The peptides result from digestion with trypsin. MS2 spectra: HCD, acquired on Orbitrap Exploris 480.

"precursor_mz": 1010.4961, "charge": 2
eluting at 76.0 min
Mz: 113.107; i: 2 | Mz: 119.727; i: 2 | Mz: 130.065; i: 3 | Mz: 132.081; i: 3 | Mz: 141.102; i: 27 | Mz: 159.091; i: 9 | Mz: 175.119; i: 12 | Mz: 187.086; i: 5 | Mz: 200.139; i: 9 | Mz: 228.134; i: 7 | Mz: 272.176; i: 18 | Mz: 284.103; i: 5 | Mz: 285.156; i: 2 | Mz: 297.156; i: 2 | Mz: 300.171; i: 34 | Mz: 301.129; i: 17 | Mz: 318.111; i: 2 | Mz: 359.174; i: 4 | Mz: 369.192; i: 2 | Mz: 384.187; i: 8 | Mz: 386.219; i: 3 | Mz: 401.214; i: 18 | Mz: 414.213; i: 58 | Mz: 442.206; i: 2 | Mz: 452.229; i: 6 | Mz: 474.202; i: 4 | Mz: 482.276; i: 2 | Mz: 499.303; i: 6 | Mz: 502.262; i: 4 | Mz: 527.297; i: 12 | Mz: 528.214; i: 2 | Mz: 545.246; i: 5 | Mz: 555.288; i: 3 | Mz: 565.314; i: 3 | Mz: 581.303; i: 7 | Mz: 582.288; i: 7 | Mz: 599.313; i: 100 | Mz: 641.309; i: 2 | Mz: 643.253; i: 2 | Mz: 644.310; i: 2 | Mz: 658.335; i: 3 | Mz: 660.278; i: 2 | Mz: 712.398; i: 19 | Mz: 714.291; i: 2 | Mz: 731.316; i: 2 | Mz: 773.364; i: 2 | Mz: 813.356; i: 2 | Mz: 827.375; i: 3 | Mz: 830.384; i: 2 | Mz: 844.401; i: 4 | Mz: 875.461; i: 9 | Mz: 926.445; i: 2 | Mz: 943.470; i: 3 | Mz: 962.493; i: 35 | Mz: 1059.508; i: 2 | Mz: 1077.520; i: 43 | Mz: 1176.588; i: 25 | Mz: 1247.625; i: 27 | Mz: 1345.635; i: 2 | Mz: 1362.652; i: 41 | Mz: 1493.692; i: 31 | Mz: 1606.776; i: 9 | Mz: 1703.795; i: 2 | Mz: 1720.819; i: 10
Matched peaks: 175.12 is y1; 401.21 is y3; 502.26 is y4; 599.31 is y5; 712.40 is y6; 875.46 is y7; 962.49 is y8; 1077.52 is y9; 1176.59 is y10; 1247.63 is y11; 1362.65 is y12; 1493.69 is y13; 1606.78 is y14; 1720.82 is y15; 300.17 is b2; 414.21 is b3; 527.30 is b4; 658.34 is b5; 773.36 is b6; 844.40 is b7; 943.47 is b8; 384.19 is y3-NH3; 581.30 is y5-H2O; 582.29 is y5-NH3; 1059.51 is y9-H2O; 1345.64 is y12-NH3; 1703.80 is y15-NH3; 641.31 is b5-NH3; 827.38 is b7-NH3; 926.45 is b8-NH3; 272.18 is a2; 386.22 is a3; 499.30 is a4; 200.14 is int. NL-CO; 228.13 is int. NL; 301.13 is int. WN; 318.11 is int. MDA; 359.17 is int. NLM; 474.20 is int. NLMD; 159.09 is imm. W
Proposed sequence: IWNLMDAVDSYIPTPER (0.99)
Modified residues: none; Theoretical neutral mass: 2018.9772 Da; Precursor mass error: +0.2 ppm; Intensity explained: 87%; Backbone bonds with an ion: 14 of 16; Measured neutral mass: 2018.978 Da; Residues the ladder does not order: I1-W2, P15-E16